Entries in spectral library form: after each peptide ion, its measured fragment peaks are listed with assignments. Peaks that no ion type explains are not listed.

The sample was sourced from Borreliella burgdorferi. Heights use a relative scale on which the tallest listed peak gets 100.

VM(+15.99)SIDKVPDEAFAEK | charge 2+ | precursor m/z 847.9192
120.081,11 (immonium F)
129.103,19 (y1-H2O)
130.087,7 (y1-NH3)
147.113,14 (y1)
183.113,6 (b2-CH4SO)
244.130,7 (internal DK)
247.111,20 (b2)
258.145,12 (y2-H2O)
270.145,6 (b3-CH4SO)
276.156,11 (y2)
316.133,11 (b3-H2O)
334.144,13 (b3)
347.193,14 (y3)
413.168,10 (internal PDEA)
494.262,12 (y4)
560.236,8 (internal PDEAF)
562.255,6 (b5)
565.299,8 (y5)
626.352,6 (b6-CH4SO)
631.273,6 (internal PDEAFA)
690.350,7 (b6)
694.342,12 (y6)
724.868,6 (y13++)
725.420,17 (b7-CH4SO)
766.387,6 (y14-CH4SO++)
789.418,18 (b7)
798.386,6 (y14++)
815.920,24 (prec-CH4SO++)
906.420,100 (y8)
1005.489,28 (y9)
1133.583,16 (y10)
1201.575,7 (b11)
1248.609,26 (y11)
1361.692,6 (y12)
1448.726,17 (y13)
Match probability: 99%